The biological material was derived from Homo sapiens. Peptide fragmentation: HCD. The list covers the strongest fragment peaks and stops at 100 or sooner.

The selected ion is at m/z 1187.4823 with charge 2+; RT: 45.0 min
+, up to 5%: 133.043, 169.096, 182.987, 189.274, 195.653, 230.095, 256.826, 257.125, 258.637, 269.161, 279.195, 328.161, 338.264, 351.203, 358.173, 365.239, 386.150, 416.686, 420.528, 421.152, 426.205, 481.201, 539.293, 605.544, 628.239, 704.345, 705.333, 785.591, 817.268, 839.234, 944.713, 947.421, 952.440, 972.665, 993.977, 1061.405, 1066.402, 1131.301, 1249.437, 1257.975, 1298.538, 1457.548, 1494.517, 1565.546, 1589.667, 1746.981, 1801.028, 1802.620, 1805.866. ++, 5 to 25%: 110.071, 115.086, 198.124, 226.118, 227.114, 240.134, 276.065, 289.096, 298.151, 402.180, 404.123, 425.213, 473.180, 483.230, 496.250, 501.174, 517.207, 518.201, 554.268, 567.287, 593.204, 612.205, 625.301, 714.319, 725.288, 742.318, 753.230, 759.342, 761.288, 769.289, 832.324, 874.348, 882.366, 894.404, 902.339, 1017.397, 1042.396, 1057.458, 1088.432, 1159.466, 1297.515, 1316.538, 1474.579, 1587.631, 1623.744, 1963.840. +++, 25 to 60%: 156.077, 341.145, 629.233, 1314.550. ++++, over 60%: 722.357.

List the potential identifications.
  GTPQDC(+57.02)QLC(+57.02)PC(+57.02)YGDPAAGQAAH (high, 99%)

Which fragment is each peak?
* 110.071 = imm H
* 133.043 = imm C(cam)
* 156.077 = y1
* 169.096 = internal PA
* 198.124 = internal PQ-CO
* 226.118 = internal PQ
* 227.114 = y2
* 240.134 = internal PAA
* 257.125 = internal AGQ
* 276.065 = internal DC(+57.02)
* 289.096 = internal C(+57.02)Q
* 298.151 = y3
* 328.161 = internal AAGQ
* 341.145 = internal PQD
* 402.180 = internal C(+57.02)QL
* 404.123 = internal QDC(+57.02)
* 421.152 = internal PC(+57.02)Y
* 425.213 = internal PAAGQ
* 426.205 = y4
* 481.201 = b5-H2O
* 483.230 = y5
* 496.250 = internal PAAGQA
* 501.174 = internal PQDC(+57.02)
* 517.207 = internal DC(+57.02)QL
* 554.268 = y6
* 593.204 = internal PC(+57.02)YGD
* 625.301 = y7
* 629.233 = internal PQDC(+57.02)Q
* 705.333 = y8-NH3
* 722.357 = y8
* 742.318 = internal PQDC(+57.02)QL
* 769.289 = b7-H2O
* 894.404 = y10
* 1042.396 = b9-H2O
* 1297.515 = y13-NH3
* 1314.550 = y13
* 1457.548 = y14-NH3
* 1474.579 = y14

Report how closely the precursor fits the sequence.
From the calculated m/z, 1187.4859, an error of -3.0 ppm follows.

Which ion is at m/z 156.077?
m/z: 156.077 | Ion: y1 | Description: the last residue (H), charge 1+

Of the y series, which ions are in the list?
y1, y2, y3, y4, y5, y6, y7, y8, y10, y13 and y14.